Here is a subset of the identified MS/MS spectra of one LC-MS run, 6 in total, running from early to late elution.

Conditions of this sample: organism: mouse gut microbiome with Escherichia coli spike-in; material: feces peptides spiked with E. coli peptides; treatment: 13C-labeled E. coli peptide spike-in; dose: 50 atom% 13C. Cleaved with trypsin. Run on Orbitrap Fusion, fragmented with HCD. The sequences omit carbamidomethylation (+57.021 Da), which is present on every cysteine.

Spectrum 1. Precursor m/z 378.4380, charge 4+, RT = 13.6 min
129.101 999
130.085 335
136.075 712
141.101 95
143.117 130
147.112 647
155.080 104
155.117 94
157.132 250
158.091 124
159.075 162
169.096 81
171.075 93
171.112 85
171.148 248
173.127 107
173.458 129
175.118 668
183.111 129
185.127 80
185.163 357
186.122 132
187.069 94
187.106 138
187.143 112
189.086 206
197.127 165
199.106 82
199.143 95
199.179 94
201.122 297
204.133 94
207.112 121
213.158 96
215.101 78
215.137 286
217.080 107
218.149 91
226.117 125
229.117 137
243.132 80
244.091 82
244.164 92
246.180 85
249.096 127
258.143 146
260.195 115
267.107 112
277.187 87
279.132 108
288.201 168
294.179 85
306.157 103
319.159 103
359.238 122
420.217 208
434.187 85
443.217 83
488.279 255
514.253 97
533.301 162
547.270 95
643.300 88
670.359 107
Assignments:
  175.118 y1+ +R
  306.157 y2+ +M
  443.217 y3+ +H
  514.253 y4+ +A
  643.300 y5+ +E
  215.101 y5+++
  243.132 b2+ +IE
  158.091 y1-NH3+
  215.137 a2+
Suggested sequence: IEPGKDVEEAHMR
Match confidence: 90%
Also possible: none
Measured neutral mass: 1509.723 Da

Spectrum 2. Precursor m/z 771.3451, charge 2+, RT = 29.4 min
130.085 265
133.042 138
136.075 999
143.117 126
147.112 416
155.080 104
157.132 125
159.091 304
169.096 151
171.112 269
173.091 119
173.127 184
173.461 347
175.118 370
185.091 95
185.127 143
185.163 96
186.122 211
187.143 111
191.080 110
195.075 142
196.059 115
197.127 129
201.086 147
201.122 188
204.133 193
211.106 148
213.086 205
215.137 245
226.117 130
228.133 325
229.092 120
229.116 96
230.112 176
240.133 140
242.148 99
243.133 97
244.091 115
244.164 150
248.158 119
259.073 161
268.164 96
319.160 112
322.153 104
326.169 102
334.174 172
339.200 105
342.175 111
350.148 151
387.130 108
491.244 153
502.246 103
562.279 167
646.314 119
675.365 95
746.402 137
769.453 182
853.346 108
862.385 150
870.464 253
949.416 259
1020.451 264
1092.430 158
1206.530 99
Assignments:
  147.112 y1+ +K
  491.244 y4+ +SQE
  562.279 y5+ +A
  675.365 y6+ +L
  746.402 y7+ +A
  130.085 y1-NH3+
  213.086 b2-CH4SO+
  259.073 b2-H2O+
  387.130 b3-H2O+
Suggested sequence: EM[Oxidation]QDEFALASQEK
Match confidence: 90%
Also possible: none
Measured neutral mass: 1540.676 Da

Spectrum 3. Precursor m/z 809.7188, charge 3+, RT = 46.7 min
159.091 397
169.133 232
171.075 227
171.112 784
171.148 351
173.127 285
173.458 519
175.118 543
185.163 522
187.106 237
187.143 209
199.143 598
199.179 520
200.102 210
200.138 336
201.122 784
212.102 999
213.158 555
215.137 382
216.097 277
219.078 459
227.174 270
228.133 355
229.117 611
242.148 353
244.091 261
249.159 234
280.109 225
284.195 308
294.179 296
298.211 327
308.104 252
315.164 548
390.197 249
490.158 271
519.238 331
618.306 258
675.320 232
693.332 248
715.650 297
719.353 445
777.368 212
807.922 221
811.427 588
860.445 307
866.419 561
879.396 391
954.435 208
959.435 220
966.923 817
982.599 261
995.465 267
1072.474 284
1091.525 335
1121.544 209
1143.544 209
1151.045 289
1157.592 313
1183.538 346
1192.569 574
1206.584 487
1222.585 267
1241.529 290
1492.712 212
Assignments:
  175.118 y1+ +R
  693.332 y6+
  879.396 y8+ +GE
  966.923 y17++
  1072.474 y19++ +PN
  171.112 b2+ +AV
  284.195 b3+ +L
  675.320 y6-H2O+
Suggested sequence: AVLPNPQDLGENYHGETSIGCR
Match confidence: 90%
Also possible: none
Measured neutral mass: 2426.135 Da

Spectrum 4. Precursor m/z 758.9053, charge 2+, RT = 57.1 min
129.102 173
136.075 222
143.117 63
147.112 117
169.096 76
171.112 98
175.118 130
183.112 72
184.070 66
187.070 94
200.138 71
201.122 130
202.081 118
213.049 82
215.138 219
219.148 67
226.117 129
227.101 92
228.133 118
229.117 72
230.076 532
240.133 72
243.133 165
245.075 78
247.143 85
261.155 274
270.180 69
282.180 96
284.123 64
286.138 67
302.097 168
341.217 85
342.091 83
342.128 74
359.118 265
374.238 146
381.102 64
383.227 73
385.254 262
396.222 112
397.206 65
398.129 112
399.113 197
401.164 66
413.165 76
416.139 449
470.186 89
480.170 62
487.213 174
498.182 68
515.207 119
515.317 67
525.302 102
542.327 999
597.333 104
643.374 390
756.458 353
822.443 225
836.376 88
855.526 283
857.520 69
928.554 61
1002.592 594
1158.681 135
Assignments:
  147.112 y1+ +K
  261.155 y2+ +N
  374.238 y3+ +L
  542.327 y5+ +PA
  643.374 y6+ +T
  756.458 y7+ +L
  855.526 y8+ +V
  1002.592 y9+ +F
  1158.681 y11+ +GV
  230.076 b2+ +ND
  359.118 b3+ +E
  416.139 b4+ +G
  515.207 b5+ +V
  129.102 y1-H2O+
  525.302 y5-NH3+
  213.049 b2-NH3+
  342.091 b3-NH3+
  398.129 b4-H2O+
  399.113 b4-NH3+
  498.182 b5-NH3+
  202.081 a2+
  487.213 a5+
  169.096 int(PA)
  187.070 int(EG)
  200.138 int(LN-CO)
  215.138 int(LT)
  219.148 int(VF-CO)
  228.133 int(LN)
  245.075 int(DE)
  247.143 int(VF)
  282.180 int(PAL)
  286.138 int(EGV)
  302.097 int(DEG)
  383.227 int(LTPA)
  396.222 int(PALN)
  401.164 int(DEGV)
Suggested sequence: NDEGVFVLTPALNK
Match confidence: 99%
Also possible: none
Measured neutral mass: 1515.796 Da

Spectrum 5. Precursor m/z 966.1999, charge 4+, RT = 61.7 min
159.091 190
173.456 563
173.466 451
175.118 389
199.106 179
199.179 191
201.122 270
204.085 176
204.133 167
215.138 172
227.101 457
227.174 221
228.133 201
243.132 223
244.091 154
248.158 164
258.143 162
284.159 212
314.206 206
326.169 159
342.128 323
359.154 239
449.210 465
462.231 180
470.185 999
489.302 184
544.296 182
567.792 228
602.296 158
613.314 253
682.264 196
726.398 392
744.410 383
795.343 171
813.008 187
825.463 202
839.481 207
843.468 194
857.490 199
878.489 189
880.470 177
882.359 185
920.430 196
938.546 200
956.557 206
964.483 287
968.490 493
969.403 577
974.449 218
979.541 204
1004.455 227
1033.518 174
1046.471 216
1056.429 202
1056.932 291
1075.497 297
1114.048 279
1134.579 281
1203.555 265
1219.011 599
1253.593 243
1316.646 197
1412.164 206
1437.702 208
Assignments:
  1046.471 y9+
  882.359 y16++
  1056.429 y19++ +YNA
  1219.011 y22++ +PDL
  813.008 y22+++
  969.403 y26+++
  201.122 b2+ +LS
  544.296 b5+ +TLE
  744.410 b7+ +SI
  857.490 b8+ +L
  956.557 b9+ +V
  284.159 b3-H2O+
  613.314 b6-H2O+
  726.398 b7-H2O+
  839.481 b8-H2O+
  938.546 b9-H2O+
  244.091 int(EGG)
  314.206 int(SIL)
  326.169 int(VPE)
  342.128 int(PED)
  462.231 int(LYNA)
  470.185 int(PEDQ)
  682.264 int(PEDQPD)
  1056.932 y19++ M+1
Suggested sequence: LSTLESILVPEDQPDLYNANCGGAEEGGHQGYYHK
Match confidence: 90%
Also possible: none
Measured neutral mass: 3860.770 Da

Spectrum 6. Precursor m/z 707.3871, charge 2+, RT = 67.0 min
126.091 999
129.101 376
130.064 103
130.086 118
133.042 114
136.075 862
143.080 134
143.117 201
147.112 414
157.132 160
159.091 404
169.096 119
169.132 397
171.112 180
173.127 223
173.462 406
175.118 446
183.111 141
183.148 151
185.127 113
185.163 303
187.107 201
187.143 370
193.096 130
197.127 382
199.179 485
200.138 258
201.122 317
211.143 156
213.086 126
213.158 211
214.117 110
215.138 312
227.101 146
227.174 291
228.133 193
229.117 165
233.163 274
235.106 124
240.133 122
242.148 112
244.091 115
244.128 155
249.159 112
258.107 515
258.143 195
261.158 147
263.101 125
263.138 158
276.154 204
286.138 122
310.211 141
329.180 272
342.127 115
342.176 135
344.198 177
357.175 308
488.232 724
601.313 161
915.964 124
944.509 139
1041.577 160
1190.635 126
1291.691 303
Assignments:
  147.112 y1+ +K
  276.154 y2+ +E
  488.232 y4+ +PD
  601.313 y5+ +I
  944.509 y8+ +MVL
  143.080 b2+ +AA
  258.107 b3+ +D
  357.175 b4+ +V
  129.101 y1-H2O+
  130.086 y1-NH3+
  258.143 y2-H2O+
  329.180 a4+
Suggested sequence: AADVIMVLIPDEK
Match confidence: 99%
Also possible: none
Measured neutral mass: 1412.760 Da